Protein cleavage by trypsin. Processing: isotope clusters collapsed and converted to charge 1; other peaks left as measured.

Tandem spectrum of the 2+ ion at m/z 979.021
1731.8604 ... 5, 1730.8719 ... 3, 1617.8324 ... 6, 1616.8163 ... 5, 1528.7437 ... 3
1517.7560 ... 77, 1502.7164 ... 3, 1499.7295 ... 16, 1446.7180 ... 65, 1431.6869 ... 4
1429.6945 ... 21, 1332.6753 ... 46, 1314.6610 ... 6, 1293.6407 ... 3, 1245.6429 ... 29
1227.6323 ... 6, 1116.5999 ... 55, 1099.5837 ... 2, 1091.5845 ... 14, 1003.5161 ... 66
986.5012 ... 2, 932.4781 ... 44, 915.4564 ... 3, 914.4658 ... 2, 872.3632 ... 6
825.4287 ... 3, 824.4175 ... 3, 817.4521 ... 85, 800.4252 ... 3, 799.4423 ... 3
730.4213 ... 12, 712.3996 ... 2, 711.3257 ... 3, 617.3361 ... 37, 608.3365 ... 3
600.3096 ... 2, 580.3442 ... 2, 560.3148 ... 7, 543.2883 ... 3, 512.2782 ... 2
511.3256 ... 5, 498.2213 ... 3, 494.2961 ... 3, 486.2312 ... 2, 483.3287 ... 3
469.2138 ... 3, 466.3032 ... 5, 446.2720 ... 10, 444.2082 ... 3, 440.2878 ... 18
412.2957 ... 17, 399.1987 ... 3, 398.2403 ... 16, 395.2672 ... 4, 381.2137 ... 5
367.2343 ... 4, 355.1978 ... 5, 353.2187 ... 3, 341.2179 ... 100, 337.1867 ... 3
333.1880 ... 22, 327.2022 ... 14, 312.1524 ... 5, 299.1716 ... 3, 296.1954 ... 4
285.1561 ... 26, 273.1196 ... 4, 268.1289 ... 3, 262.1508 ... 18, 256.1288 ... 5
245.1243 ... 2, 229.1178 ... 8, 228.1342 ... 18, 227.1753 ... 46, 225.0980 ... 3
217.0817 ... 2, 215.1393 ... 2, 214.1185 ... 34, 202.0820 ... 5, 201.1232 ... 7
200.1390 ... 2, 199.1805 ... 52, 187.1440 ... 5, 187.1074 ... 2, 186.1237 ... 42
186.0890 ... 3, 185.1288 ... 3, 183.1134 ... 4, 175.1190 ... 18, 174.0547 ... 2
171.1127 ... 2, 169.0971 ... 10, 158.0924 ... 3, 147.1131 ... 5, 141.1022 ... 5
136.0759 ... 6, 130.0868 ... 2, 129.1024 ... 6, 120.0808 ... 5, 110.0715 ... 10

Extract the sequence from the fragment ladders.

The precursor ion at m/z 979.021 carries charge 2+, so its neutral mass is 1956.027 Da.

y series (read from the C-terminus; start 19.018, water plus a proton):
y1 175.1190: +156.1012 = R
y2 262.1508: +87.0318 = S
y3 333.1880: +71.0372 = A
y4 446.2720: +113.0840 = L/I
y5 560.3148: +114.0428 = N
y6 617.3361: +57.0213 = G
y7 730.4213: +113.0852 = L/I
y8 817.4521: +87.0308 = S
y9 932.4781: +115.0260 = D
y10 1003.5161: +71.0380 = A
y11 1116.5999: +113.0838 = L/I
y12 1245.6429: +129.0430 = E
y13 1332.6753: +87.0324 = S
y14 1446.7180: +114.0427 = N
y15 1517.7560: +71.0380 = A
y16 1616.8163: +99.0603 = V
y17 1730.8719: +114.0556 = N
The last y ion falls 226.16 short of MH+, which corresponds to a mass that would fit L/I + L/I

b ions, from the N-terminus, starting at a proton (1.007):
b2 227.1753: +226.1680 = a mass that would fit L/I + L/I
b3 341.2179: +114.0426 = N
b4 440.2878: +99.0699 = V
b5 511.3256: +71.0378 = A
b7 712.3996: +201.0740 = a gap that may be N + S (this step gives no order)
b(n) 1227.6323: +515.2327 = a gap that this step does not resolve

Together the steps give <gap 226.1680>NVANSELADSLGNLASR, with each open stretch written as its mass. Any L could be I.

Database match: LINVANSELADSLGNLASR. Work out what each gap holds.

The gap of 226.1680 is LI, calculated 226.168.
Peptide mass: 1956.028 Da (calculated).

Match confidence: secure, 99%
Peak annotations:
158.0924,y1-NH3
171.1127,int VA
175.1190,y1
183.1134,int SL-H2O
185.1288,int LA
186.0890,int AN
186.1237,int NV-CO
199.1805,a2
200.1390,int IN-CO
201.1232,int SL
202.0820,int NS
214.1185,int NV
217.0817,int SE
227.1753,b2
228.1342,int IN
245.1243,y2-NH3
262.1508,y2
273.1196,int ANS
285.1561,int NVA
299.1716,int NLA
327.2022,int INV
333.1880,y3
341.2179,b3
398.2403,int INVA
399.1987,int NVAN
440.2878,b4
444.2082,int NSEL
446.2720,y4
483.3287,a5
494.2961,b5-NH3
511.3256,b5
543.2883,y5-NH3
560.3148,y5
600.3096,y6-NH3
608.3365,b6-NH3
617.3361,y6
712.3996,b7
730.4213,y7
799.4423,y8-H2O
800.4252,y8-NH3
817.4521,y8
824.4175,b8-NH3
914.4658,y9-H2O
915.4564,y9-NH3
932.4781,y9
1003.5161,y10
1099.5837,y11-NH3
1116.5999,y11
1227.6323,b12
1245.6429,y12
1314.6610,y13-H2O
1332.6753,y13
1429.6945,y14-NH3
1446.7180,y14
1517.7560,y15
1616.8163,y16
1617.8324,y16 M+1
1730.8719,y17